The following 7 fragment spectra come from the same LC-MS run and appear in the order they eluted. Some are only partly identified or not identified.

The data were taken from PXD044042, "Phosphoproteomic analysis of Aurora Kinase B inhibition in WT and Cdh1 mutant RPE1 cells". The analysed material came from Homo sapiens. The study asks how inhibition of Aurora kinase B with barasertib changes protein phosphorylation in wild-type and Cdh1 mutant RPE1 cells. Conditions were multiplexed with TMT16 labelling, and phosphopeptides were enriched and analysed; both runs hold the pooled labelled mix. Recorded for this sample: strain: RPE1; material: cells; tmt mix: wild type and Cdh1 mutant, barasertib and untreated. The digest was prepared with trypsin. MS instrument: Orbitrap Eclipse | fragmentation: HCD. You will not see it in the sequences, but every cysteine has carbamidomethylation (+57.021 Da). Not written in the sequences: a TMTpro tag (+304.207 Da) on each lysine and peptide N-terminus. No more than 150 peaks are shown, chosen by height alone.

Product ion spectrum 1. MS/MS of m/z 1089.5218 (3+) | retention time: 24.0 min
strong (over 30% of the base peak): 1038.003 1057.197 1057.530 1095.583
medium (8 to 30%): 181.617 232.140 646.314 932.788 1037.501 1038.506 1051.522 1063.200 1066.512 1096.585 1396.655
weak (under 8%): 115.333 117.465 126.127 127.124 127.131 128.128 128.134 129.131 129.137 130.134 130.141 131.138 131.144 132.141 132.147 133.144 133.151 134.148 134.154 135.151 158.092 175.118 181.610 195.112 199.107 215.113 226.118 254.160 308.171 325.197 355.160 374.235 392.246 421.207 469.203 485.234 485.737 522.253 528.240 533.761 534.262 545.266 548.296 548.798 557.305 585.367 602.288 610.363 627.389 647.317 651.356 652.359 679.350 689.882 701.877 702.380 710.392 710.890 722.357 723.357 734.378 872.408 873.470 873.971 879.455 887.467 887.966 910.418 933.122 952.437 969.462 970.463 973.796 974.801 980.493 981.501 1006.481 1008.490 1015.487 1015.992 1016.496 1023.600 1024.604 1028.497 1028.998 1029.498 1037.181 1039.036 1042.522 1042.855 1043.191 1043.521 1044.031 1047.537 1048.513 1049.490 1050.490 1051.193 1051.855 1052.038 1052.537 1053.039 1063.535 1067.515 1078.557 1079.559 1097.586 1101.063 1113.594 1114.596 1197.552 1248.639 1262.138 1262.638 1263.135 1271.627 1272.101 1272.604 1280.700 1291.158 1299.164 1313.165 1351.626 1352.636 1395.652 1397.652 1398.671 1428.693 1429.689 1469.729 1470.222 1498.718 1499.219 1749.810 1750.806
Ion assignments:
175.118 → y1
232.140 → y2
545.266 → y5
646.314 → y6
872.408 → y8
969.462 → y9
485.234 → y9++
1066.512 → y10
533.761 → y10++
1197.552 → y11
1395.652 → y13
1749.810 → y16
1037.501 → y19++
158.092 → y1-NH3
215.113 → y2-NH3
528.240 → y5-NH3
952.437 → y9-NH3
1049.490 → y10-NH3
1028.497 → y19-H2O++
1028.998 → y19-NH3++
627.389 → b3-H3PO4
1095.583 → b7-H3PO4
548.296 → b7-H3PO4++
710.392 → b10-H3PO4++
887.467 → b13-H3PO4++
1052.038 → b16-H3PO4++
1262.138 → b20-H3PO4++
1352.636 → b21-H2O++
325.197 → int(PAR)
355.160 → int(PQE)
421.207 → int(PPPE)
469.203 → int(PQQD)
522.253 → int(PPPET)
679.350 → int(PARPQE)
722.357 → int(PRPQQD)
126.127 → tag reporter
127.124 → tag reporter
127.131 → tag reporter
128.128 → tag reporter
128.134 → tag reporter
129.131 → tag reporter
129.137 → tag reporter
130.134 → tag reporter
130.141 → tag reporter
131.138 → tag reporter
131.144 → tag reporter
132.141 → tag reporter
132.147 → tag reporter
133.144 → tag reporter
133.151 → tag reporter
134.148 → tag reporter
134.154 → tag reporter
135.151 → tag reporter
485.737 → y9++ 13C
534.262 → y10++ 13C
548.798 → b7-H3PO4++ 13C
647.317 → y6 13C
710.890 → b10-H3PO4++ 13C
723.357 → int(PRPQQD) 13C
887.966 → b13-H3PO4++ 13C
970.463 → y9 13C
1029.498 → y19-NH3++ 13C
1038.003 → y19++ 13C
1038.506 → y19++ 13C2
1050.490 → y10-NH3 13C
1052.537 → b16-H3PO4++ 13C
1053.039 → b16-H3PO4++ 13C2
1067.515 → y10 13C
1096.585 → b7-H3PO4 13C
1097.586 → b7-H3PO4 13C2
1262.638 → b20-H3PO4++ 13C
1263.135 → b20-H3PO4++ 13C2
1396.655 → y13 13C
1397.652 → y13 13C2
Leading candidate: S(ph)PRPQQDPARPQEPTMPPPETPSEGR (99%)
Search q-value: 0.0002 | Precursor neutral mass: 3265.544 Da | Residues whose order the peaks leave open: S1-D7, P8-R10, P11-E13, P14-T15, P19-E20, P22-E24

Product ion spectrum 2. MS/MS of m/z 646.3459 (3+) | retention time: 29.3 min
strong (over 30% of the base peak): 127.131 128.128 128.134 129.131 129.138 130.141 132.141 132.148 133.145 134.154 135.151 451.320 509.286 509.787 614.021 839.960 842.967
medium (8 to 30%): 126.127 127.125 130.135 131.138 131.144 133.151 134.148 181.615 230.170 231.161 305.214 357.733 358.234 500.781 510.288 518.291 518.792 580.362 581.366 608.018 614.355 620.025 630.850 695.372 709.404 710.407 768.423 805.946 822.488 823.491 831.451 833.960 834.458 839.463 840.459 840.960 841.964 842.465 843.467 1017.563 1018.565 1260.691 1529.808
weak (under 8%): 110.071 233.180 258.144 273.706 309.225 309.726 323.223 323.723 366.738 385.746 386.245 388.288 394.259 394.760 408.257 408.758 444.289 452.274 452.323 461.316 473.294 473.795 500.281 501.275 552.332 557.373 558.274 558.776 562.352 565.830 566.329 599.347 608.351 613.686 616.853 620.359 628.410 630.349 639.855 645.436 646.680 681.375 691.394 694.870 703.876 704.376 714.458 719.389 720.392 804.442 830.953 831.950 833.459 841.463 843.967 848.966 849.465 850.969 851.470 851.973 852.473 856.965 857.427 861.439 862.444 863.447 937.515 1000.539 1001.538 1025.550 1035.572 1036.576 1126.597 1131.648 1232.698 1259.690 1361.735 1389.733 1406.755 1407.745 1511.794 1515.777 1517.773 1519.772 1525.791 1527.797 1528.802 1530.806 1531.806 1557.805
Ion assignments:
451.320 → y1
580.362 → y2
709.404 → y3
822.488 → y4
937.515 → y5
461.316 → b1
231.161 → b1++
323.223 → b3++
558.274 → b7++
562.352 → y2-H2O
691.394 → y3-H2O
557.373 → b2-NH3
628.410 → b3-NH3
714.458 → b4-H3PO4
357.733 → b4-H3PO4++
408.257 → b5-H3PO4++
1017.563 → b7-H3PO4
509.286 → b7-H3PO4++
565.830 → b8-H3PO4++
1259.690 → b9-H3PO4
630.349 → b9-H3PO4++
694.870 → b10-H3PO4++
613.686 → parent-H3PO4+++
305.214 → cleaved tag
126.127 → tag reporter
127.125 → tag reporter
127.131 → tag reporter
128.128 → tag reporter
128.134 → tag reporter
129.131 → tag reporter
129.138 → tag reporter
130.135 → tag reporter
130.141 → tag reporter
131.138 → tag reporter
131.144 → tag reporter
132.141 → tag reporter
132.148 → tag reporter
133.145 → tag reporter
133.151 → tag reporter
134.148 → tag reporter
134.154 → tag reporter
135.151 → tag reporter
323.723 → b3++ 13C
358.234 → b4-H3PO4++ 13C
408.758 → b5-H3PO4++ 13C
452.323 → y1 13C
509.787 → b7-H3PO4++ 13C
510.288 → b7-H3PO4++ 13C2
558.776 → b7++ 13C
581.366 → y2 13C
710.407 → y3 13C
823.491 → y4 13C
Leading candidate: RLAS(ph)TSDIEEK (90%); else RLAST(ph)SDIEEK (10%)
Precursor neutral mass: 1936.016 Da | Residues whose order the peaks leave open: L2-A3, S4-S6

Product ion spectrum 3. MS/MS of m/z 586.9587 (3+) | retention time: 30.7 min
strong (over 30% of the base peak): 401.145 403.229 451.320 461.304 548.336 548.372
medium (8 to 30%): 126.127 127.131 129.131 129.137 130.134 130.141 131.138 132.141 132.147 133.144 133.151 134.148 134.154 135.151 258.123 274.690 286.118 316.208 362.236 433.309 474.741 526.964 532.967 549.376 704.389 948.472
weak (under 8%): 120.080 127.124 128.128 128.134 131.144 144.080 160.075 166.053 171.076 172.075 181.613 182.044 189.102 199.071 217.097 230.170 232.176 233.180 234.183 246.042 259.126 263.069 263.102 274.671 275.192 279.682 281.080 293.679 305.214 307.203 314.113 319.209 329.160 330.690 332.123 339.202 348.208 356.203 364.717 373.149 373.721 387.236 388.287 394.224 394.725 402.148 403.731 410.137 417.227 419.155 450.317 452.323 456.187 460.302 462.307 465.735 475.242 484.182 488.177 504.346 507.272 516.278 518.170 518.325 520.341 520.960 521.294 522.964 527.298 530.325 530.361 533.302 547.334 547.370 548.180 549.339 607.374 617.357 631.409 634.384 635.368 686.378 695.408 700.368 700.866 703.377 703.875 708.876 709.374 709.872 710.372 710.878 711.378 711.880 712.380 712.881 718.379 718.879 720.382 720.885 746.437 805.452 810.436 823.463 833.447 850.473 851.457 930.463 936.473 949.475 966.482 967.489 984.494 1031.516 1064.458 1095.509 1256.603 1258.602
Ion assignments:
451.320 → y1
548.372 → y2
274.690 → y2++
695.408 → y3
348.208 → y3++
810.436 → y4
362.236 → b1
461.304 → b2
548.336 → b3
635.368 → b4
1064.458 → b7
530.361 → y2-H2O
631.409 → y3-CH4SO
316.208 → y3-CH4SO++
746.437 → y4-CH4SO
530.325 → b3-H2O
617.357 → b4-H2O
704.389 → b5-H3PO4
851.457 → b6-H3PO4
966.482 → b7-H3PO4
433.309 → a2
520.341 → a3
607.374 → a4
263.069 → int(DM(ox))
263.102 → int(FD)
410.137 → int(FDM(ox))
120.080 → immonium F
305.214 → cleaved tag
126.127 → tag reporter
127.124 → tag reporter
127.131 → tag reporter
128.128 → tag reporter
128.134 → tag reporter
129.131 → tag reporter
129.137 → tag reporter
130.134 → tag reporter
130.141 → tag reporter
131.138 → tag reporter
131.144 → tag reporter
132.141 → tag reporter
132.147 → tag reporter
133.144 → tag reporter
133.151 → tag reporter
134.148 → tag reporter
134.154 → tag reporter
135.151 → tag reporter
275.192 → y2++ 13C
452.323 → y1 13C
462.307 → b2 13C
549.339 → b3 13C
549.376 → y2 13C
967.489 → b7-H3PO4 13C
Leading candidate: GVSSS(ph)FDM(ox)PK (98%)
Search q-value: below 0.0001 | Precursor neutral mass: 1757.854 Da | Residues whose order the peaks leave open: S5-F6

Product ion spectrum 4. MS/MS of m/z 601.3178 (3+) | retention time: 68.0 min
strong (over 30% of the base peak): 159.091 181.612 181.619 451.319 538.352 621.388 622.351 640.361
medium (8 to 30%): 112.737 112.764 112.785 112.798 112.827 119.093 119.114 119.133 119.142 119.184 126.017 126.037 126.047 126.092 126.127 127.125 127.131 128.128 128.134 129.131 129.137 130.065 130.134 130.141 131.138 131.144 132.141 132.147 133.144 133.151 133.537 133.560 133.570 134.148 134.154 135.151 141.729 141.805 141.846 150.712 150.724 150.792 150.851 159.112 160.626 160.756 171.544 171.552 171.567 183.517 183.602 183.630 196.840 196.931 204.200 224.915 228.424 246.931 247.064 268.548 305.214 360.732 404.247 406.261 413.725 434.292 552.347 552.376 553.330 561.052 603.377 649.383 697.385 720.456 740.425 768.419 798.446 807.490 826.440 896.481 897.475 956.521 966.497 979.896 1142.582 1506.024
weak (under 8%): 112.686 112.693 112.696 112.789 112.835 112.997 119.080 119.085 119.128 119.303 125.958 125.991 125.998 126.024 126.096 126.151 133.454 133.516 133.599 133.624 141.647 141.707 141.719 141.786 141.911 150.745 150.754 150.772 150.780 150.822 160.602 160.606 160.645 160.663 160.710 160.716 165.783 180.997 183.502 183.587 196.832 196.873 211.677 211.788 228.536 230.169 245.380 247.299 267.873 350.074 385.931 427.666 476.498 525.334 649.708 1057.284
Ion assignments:
451.319 → y1
538.352 → y2
406.261 → b1
553.330 → b2
640.361 → b3
826.440 → b4
897.475 → b5
434.292 → y1-NH3
621.388 → y3-H3PO4
720.456 → y4-H3PO4
360.732 → y4-H3PO4++
807.490 → y5-H3PO4
404.247 → y5-H3PO4++
622.351 → b3-H2O
966.497 → b6-H2O
525.334 → a2
798.446 → a4
159.091 → immonium W
305.214 → cleaved tag
126.127 → tag reporter
127.125 → tag reporter
127.131 → tag reporter
128.128 → tag reporter
128.134 → tag reporter
129.131 → tag reporter
129.137 → tag reporter
130.134 → tag reporter
130.141 → tag reporter
131.138 → tag reporter
131.144 → tag reporter
132.141 → tag reporter
132.147 → tag reporter
133.144 → tag reporter
133.151 → tag reporter
134.148 → tag reporter
134.154 → tag reporter
135.151 → tag reporter
Leading candidate: TFSWASVT(ph)SK (95%)
Precursor neutral mass: 1800.932 Da | Residues whose order the peaks leave open: S6-T8

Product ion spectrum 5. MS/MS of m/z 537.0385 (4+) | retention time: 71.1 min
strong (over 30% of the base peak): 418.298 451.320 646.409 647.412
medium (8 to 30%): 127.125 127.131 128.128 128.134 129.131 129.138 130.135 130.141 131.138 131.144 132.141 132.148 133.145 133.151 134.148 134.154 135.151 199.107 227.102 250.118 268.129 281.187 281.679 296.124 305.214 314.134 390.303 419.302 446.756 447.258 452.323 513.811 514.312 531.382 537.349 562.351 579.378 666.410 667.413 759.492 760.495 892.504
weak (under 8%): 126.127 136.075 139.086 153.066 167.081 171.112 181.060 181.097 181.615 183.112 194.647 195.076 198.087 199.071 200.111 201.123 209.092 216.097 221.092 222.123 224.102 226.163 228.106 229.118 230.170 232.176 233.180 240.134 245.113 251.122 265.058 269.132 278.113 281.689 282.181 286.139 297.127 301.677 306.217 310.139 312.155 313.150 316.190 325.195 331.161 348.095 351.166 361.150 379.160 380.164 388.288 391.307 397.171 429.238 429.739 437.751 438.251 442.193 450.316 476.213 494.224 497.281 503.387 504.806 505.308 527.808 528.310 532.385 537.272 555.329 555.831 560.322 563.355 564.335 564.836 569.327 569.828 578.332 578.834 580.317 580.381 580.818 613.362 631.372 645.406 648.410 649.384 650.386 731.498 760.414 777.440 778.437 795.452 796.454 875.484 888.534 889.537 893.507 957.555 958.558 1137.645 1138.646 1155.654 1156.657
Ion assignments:
451.320 → y1
226.163 → y1++
579.378 → y2
666.410 → y3
795.452 → y4
892.504 → y5
446.756 → y5++
497.281 → y6++
418.298 → b1
531.382 → b2
646.409 → b3
759.492 → b4
888.534 → b5
562.351 → y2-NH3
281.679 → y2-NH3++
649.384 → y3-NH3
325.195 → y3-NH3++
777.440 → y4-H2O
875.484 → y5-NH3
437.751 → y5-H2O++
580.317 → y8-H3PO4++
957.555 → b6-H3PO4
1155.654 → b8-H3PO4
390.303 → a1
503.387 → a2
731.498 → a4
171.112 → int(PT-CO)
181.097 → int(PT-H2O)
198.087 → int(SQ-H2O)
199.107 → int(PT)
201.123 → int(ID-CO)
209.092 → int(PE-H2O)
216.097 → int(SQ)
227.102 → int(PE)
229.118 → int(ID)
265.058 → int(S(ph)P)
296.124 → int(PES-H2O)
314.134 → int(PES)
442.193 → int(PESQ)
305.214 → cleaved tag
126.127 → tag reporter
127.125 → tag reporter
127.131 → tag reporter
128.128 → tag reporter
128.134 → tag reporter
129.131 → tag reporter
129.138 → tag reporter
130.135 → tag reporter
130.141 → tag reporter
131.138 → tag reporter
131.144 → tag reporter
132.141 → tag reporter
132.148 → tag reporter
133.145 → tag reporter
133.151 → tag reporter
134.148 → tag reporter
134.154 → tag reporter
135.151 → tag reporter
200.111 → int(PT) 13C
228.106 → int(PE) 13C
282.181 → y2-NH3++ 13C
297.127 → int(PES-H2O) 13C
306.217 → cleaved tag 13C
391.307 → a1 13C
419.302 → b1 13C
438.251 → y5-H2O++ 13C
447.258 → y5++ 13C
452.323 → y1 13C
532.385 → b2 13C
563.355 → y2-NH3 13C
580.381 → y2 13C
580.818 → y8-H3PO4++ 13C
647.412 → b3 13C
648.410 → b3 13C2
650.386 → y3-NH3 13C
667.413 → y3 13C
760.495 → b4 13C
778.437 → y4-H2O 13C
796.454 → y4 13C
889.537 → b5 13C
893.507 → y5 13C
958.558 → b6-H3PO4 13C
1156.657 → b8-H3PO4 13C
Leading candidate: LIDLES(ph)PTPESQK (99%)
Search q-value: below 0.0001 | Precursor neutral mass: 2144.125 Da | Residues whose order the peaks leave open: S6-P7

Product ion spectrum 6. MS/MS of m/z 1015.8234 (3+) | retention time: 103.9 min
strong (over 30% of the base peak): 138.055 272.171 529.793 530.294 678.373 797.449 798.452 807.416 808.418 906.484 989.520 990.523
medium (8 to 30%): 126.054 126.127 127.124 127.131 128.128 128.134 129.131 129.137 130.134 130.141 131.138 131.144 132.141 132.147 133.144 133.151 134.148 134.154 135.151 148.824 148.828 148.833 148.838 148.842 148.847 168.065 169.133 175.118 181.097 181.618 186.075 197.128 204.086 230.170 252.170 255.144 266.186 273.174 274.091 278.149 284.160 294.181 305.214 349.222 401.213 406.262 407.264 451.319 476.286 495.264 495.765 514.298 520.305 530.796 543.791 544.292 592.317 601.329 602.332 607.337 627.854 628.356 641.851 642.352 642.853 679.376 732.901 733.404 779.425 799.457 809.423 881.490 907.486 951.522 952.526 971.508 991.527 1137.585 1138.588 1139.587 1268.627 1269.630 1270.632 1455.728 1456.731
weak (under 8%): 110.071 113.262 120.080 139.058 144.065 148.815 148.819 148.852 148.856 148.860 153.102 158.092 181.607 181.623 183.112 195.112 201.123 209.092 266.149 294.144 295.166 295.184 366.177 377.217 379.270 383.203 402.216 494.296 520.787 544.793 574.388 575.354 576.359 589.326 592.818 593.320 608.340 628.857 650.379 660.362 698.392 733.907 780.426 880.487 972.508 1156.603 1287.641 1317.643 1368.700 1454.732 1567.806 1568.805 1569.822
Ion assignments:
175.118 → y1
272.171 → y2
401.213 → y3
514.298 → y4
601.329 → y5
797.449 → y7
406.262 → b1
520.305 → b2
607.337 → b3
678.373 → b4
807.416 → b5
906.484 → b6
158.092 → y1-NH3
255.144 → y2-NH3
383.203 → y3-H2O
880.487 → y8-H3PO4
951.522 → y9-H3PO4
1137.585 → y11-H3PO4
1268.627 → y12-H3PO4
1454.732 → y14-H3PO4
1567.806 → y15-H3PO4
589.326 → b3-H2O
660.362 → b4-H2O
989.520 → b7-H3PO4
650.379 → a4
779.425 → a5
266.149 → int(PVS-H2O)
284.160 → int(PVS)
294.181 → int(PPV)
407.264 → int(PPVL)
494.296 → int(PPVLS)
305.214 → cleaved tag
126.127 → tag reporter
127.124 → tag reporter
127.131 → tag reporter
128.128 → tag reporter
128.134 → tag reporter
129.131 → tag reporter
129.137 → tag reporter
130.134 → tag reporter
130.141 → tag reporter
131.138 → tag reporter
131.144 → tag reporter
132.141 → tag reporter
132.147 → tag reporter
133.144 → tag reporter
133.151 → tag reporter
134.148 → tag reporter
134.154 → tag reporter
135.151 → tag reporter
273.174 → y2 13C
295.184 → int(PPV) 13C
402.216 → y3 13C
602.332 → y5 13C
608.340 → b3 13C
679.376 → b4 13C
780.426 → a5 13C
798.452 → y7 13C
799.457 → y7 13C2
808.418 → b5 13C
809.423 → b5 13C2
881.490 → y8-H3PO4 13C
907.486 → b6 13C
952.526 → y9-H3PO4 13C
990.523 → b7-H3PO4 13C
991.527 → b7-H3PO4 13C2
1269.630 → y12-H3PO4 13C
1270.632 → y12-H3PO4 13C2
1455.728 → y14-H3PO4 13C
1456.731 → y14-H3PO4 13C2
1568.805 → y15-H3PO4 13C
Leading candidate: TNSAEVT(ph)PPVLSVMGEAT(ph)PVSIEPR (99%)
Precursor neutral mass: 3044.448 Da | Residues whose order the peaks leave open: T7-T18, P19-V20

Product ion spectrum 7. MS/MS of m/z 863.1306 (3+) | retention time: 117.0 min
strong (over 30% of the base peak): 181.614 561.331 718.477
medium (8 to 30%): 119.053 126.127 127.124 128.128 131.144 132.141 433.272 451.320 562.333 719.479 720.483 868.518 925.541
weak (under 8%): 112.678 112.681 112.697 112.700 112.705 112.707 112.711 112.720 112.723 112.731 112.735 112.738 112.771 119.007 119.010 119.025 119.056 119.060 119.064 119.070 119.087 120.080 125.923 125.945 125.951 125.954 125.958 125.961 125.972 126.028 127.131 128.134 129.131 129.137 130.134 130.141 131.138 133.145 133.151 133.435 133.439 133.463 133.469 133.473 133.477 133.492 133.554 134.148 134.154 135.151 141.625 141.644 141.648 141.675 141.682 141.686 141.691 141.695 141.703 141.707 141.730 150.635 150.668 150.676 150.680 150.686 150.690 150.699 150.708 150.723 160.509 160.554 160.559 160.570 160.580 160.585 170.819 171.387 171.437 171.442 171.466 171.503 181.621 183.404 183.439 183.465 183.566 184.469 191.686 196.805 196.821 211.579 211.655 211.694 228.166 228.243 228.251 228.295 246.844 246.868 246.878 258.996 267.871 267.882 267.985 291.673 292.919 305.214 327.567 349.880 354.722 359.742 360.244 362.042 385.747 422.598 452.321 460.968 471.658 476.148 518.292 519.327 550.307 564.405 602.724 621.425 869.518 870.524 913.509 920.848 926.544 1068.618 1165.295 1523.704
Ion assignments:
451.320 → y1
564.405 → y2
621.425 → y3
718.477 → y4
359.742 → y4++
433.272 → b1
561.331 → b2
868.518 → b5
925.541 → b6
305.214 → cleaved tag
126.127 → tag reporter
127.124 → tag reporter
127.131 → tag reporter
128.128 → tag reporter
128.134 → tag reporter
129.131 → tag reporter
129.137 → tag reporter
130.134 → tag reporter
130.141 → tag reporter
131.138 → tag reporter
131.144 → tag reporter
132.141 → tag reporter
133.145 → tag reporter
133.151 → tag reporter
134.148 → tag reporter
134.154 → tag reporter
135.151 → tag reporter
360.244 → y4++ 13C
452.321 → y1 13C
562.333 → b2 13C
719.479 → y4 13C
720.483 → y4 13C2
869.518 → b5 13C
870.524 → b5 13C2
926.544 → b6 13C
Leading candidate: QQPPLGPSS(ph)S(ph)LLSLPGLK (20%); else QQPPLGPSS(ph)SLLS(ph)LPGLK (15%); else QQPPLGPSSS(ph)LLS(ph)LPGLK (15%); else QQPPLGPS(ph)S(ph)SLLSLPGLK (15%); else something else (35%)
Precursor neutral mass: 2586.370 Da